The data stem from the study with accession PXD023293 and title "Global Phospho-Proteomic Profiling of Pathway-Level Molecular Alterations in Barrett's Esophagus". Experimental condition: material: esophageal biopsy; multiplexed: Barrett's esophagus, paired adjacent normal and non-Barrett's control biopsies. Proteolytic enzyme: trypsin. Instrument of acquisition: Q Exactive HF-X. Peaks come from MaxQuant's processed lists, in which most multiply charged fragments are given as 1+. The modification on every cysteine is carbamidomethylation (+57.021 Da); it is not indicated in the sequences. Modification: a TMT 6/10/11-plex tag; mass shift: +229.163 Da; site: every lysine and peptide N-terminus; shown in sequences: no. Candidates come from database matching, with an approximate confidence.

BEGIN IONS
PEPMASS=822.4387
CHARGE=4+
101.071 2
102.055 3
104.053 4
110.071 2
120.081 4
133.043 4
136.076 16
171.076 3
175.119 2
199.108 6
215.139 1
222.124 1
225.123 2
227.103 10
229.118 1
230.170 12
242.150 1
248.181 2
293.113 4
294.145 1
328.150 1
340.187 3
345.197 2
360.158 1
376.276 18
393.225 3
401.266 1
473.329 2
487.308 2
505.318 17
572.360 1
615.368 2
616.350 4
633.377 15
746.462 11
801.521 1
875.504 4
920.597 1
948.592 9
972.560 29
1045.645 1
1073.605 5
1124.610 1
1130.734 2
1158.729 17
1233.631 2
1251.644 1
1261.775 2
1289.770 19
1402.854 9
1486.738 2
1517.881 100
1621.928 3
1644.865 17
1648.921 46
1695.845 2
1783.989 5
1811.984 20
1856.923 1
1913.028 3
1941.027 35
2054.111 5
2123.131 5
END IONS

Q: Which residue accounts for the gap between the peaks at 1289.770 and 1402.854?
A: Subtraction gives 113.084, which matches the residue mass of leucine or isoleucine (L/I) (113.084).

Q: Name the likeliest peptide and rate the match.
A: DVKFPLMLDMYELCTPELQEK (99%)

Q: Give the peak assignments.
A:
| m/z | ion |
|---|---|
| 376.276 | y1 |
| 505.318 | y2 |
| 633.377 | y3 |
| 746.462 | y4 |
| 875.504 | y5 |
| 972.560 | y6 |
| 1073.605 | y7 |
| 1233.631 | y8 |
| 345.197 | b1 |
| 801.521 | b3 |
| 401.266 | b3²⁺ |
| 948.592 | b4 |
| 1045.645 | b5 |
| 1158.729 | b6 |
| 1289.770 | b7 |
| 1402.854 | b8 |
| 1517.881 | b9 |
| 1648.921 | b10 |
| 1811.984 | b11 |
| 1941.027 | b12 |
| 2054.111 | b13 |
| 487.308 | y2-H2O |
| 615.368 | y3-H2O |
| 616.350 | y3-NH3 |
| 920.597 | a4 |
| 1130.734 | a6 |
| 1261.775 | a7 |
| 1783.989 | a11 |
| 1913.028 | a12 |
| 199.108 | TP internal |
| 227.103 | PE internal |
| 229.118 | LD internal |
| 242.150 | LQ internal |
| 293.113 | YE internal |
| 328.150 | TPE internal |
| 340.187 | PEL internal |
| 360.158 | MLD internal |
| 101.071 | imm Q |
| 102.055 | imm E |
| 104.053 | imm M |
| 120.081 | imm F |
| 133.043 | imm C(cam) |
| 136.076 | imm Y |
| 230.170 | cleaved tag |